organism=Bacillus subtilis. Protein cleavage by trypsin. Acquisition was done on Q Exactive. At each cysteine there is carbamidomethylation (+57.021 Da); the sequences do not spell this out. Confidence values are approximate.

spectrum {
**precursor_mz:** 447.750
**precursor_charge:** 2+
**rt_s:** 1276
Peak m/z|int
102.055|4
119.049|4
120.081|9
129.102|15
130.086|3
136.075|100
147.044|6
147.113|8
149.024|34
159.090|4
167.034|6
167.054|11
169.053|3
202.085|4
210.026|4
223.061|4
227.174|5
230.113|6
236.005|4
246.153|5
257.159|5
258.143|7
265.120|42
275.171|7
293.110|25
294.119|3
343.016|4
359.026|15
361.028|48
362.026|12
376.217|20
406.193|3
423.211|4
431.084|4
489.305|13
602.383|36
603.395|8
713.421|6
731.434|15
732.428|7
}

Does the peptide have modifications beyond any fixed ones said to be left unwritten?
Negative.

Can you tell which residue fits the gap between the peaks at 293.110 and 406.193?
Taking the difference yields 113.083, in agreement with leucine or isoleucine (L/I), residue mass 113.084.

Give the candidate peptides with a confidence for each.
- YELLTQK - 0.99

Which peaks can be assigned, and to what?
147.113 [y1] | 275.171 [y2] | 376.217 [y3] | 489.305 [y4] | 602.383 [y5] | 731.434 [y6] | 293.110 [b2] | 406.193 [b3] | 129.102 [y1-H2O] | 130.086 [y1-NH3] | 257.159 [y2-H2O] | 258.143 [y2-NH3] | 713.421 [y6-H2O] | 265.120 [a2] | 227.174 [LL internal] | 230.113 [TQ internal] | 102.055 [imm(E)] | 136.075 [imm(Y)]

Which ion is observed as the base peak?
At m/z 136.075 the ion is imm(Y), which denotes the immonium ion of tyrosine.

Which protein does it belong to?
Foldase protein PrsA (prsA, P24327), residues 107 to 113.